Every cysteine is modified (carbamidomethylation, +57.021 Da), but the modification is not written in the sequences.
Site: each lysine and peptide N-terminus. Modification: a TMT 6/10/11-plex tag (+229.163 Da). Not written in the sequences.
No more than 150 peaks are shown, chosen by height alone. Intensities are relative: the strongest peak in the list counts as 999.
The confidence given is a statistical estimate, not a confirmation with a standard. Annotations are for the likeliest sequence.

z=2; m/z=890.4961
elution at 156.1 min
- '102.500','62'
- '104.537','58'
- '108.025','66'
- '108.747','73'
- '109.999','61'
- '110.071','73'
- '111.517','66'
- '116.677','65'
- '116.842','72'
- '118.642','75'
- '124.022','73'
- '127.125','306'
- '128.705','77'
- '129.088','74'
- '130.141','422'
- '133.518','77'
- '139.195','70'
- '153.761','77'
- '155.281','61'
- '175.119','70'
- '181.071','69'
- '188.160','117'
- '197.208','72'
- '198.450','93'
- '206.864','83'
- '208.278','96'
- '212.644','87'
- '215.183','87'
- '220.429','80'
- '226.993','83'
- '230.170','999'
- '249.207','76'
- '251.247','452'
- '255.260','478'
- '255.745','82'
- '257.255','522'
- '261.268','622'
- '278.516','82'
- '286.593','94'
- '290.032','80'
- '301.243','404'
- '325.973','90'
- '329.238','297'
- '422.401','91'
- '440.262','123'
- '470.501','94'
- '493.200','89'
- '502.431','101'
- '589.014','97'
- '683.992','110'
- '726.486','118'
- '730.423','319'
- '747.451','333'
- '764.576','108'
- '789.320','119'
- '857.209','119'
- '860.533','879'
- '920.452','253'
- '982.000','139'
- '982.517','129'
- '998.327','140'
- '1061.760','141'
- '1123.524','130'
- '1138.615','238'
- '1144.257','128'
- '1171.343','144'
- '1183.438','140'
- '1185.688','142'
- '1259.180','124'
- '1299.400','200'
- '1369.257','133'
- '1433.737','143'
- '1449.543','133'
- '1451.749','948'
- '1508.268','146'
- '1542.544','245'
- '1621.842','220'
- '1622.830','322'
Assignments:
- cleaved tag, 230.17
- y13, 1451.75
- y8, 860.53
- reporter ion, 130.14
- a1, 301.24
- y7, 747.45
- y7-17, 730.42
- reporter ion, 127.13
- b1, 329.24
- b6, 920.45
- y10, 1138.62
- y13-18, 1433.74
- y4, 440.26
- y1, 175.12
Call: VPTDYDLPPLPAPR
Estimated confidence: 0.90
Could also be: none close
Chemical formula: C80[13C]4H131N18[15N]O23; Calculated mass: 1778.9770 Da; Matched intensity: 40%; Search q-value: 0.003; Protein match: E3 ubiquitin-protein ligase CBL (MGAL_10B064569, A0A8B6DER6); Residues: 625-638; Precursor neutral mass: 1778.978 Da; Order taken from the database: P2-D4, Y5-D6, P8-L10, P11-P13

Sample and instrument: Organism(s): Mytilus galloprovincialis. The sample: run type: fraction series; material: gills; mixed conditions: control, solvent control (acetone) and TDCPP 10 µg/L at 7 and 28 days; extract: high pH reversed-phase peptide fraction; fraction: fraction 4. Proteins were digested with trypsin. MS instrument: LTQ Orbitrap Elite.